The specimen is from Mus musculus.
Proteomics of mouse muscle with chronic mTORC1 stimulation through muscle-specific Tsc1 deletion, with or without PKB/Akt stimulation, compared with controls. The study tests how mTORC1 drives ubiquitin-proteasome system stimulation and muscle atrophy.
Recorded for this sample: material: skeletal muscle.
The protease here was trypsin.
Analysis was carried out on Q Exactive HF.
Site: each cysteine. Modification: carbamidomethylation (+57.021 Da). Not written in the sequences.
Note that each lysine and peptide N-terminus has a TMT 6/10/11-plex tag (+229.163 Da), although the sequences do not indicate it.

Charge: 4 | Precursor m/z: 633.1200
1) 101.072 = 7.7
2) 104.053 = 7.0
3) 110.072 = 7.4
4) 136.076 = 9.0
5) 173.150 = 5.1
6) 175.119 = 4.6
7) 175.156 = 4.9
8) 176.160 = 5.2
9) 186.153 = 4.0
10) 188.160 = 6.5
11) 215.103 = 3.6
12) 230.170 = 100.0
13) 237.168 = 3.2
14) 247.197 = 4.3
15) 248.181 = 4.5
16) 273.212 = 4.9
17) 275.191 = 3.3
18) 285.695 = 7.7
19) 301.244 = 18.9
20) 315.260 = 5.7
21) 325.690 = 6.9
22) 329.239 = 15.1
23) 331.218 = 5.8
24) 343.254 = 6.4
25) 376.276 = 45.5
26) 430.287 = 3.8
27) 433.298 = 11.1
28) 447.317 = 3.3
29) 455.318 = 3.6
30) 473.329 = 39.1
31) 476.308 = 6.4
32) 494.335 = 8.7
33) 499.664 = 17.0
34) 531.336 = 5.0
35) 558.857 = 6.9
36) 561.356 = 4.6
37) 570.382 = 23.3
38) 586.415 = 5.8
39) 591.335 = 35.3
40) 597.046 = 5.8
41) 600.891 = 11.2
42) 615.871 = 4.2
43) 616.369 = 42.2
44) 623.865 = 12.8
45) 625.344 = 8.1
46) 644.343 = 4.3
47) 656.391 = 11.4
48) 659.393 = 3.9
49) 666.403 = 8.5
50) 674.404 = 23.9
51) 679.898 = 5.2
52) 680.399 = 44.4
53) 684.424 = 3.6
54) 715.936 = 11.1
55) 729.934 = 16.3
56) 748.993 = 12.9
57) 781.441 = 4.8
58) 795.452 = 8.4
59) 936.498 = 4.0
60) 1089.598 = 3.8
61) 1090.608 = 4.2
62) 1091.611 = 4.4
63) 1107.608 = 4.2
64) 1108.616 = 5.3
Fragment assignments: y1 376.276, y2 473.329, y2^2 237.168, y3 570.382, y3^2 285.695, y4 684.424, b1 331.218, b2 430.287, b3 531.336, b5^2 494.335, b6^2 558.857, b7^2 616.369, b8^2 680.399, b9^2 729.934, b10^2 795.452, y2-H2O 455.318, y15-NH3^2 1091.611, imm(Q) 101.072, imm(M) 104.053, tag ion 230.170
Potential peptides: {"TVTVKEDQVMQQNPPK": "probable, 90%"}
Calculated mass: 2528.4241 Da; Precursor error: +10.6 ppm; Intensity explained: 52%; Backbone bonds with an ion: 13 of 15; Protein match: Myosin-7 (Myh7, Q91Z83); Location: 68-83; Protein's organism: Mus musculus; Neutral mass: 2528.451 Da; Stretches of unproven order: V4-K5